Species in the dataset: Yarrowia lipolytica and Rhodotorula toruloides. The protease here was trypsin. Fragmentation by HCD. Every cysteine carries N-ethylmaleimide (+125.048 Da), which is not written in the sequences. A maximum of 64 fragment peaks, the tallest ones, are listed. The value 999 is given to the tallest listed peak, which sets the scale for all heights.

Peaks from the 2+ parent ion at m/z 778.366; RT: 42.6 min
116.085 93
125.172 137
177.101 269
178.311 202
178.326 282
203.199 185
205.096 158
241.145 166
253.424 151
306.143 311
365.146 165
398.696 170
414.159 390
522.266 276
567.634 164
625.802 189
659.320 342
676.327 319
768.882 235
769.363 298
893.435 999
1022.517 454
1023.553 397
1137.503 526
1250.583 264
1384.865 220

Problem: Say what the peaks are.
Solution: 177.101 [a2], 205.096 [b2], 306.143 [b3], 398.696 [y6^2+], 522.266 [y4], 625.802 [y10^2+], 659.320 [y5], 676.327 [y11^2+], 769.363 [prec-18^2+], 893.435 [y7], 1137.503 [y9], 1250.583 [y10]

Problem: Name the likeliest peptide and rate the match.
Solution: GFTLDEPHHFAER, probability 0.99

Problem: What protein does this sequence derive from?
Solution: Hsp90 protein-domain containing protein (AAT19DRAFT_11492, A0A2S9ZWY4, Rhodotorula toruloides), residues 742 to 754; number of other genes with the same peptide: 4.

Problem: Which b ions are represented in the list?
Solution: b2 and b3.

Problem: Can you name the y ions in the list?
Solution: y4, y5, y6, y7, y9, y10 and y11.

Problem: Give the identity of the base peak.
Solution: It is y7 at m/z 893.435: the last 7 residues (PHHFAER), charge 1+.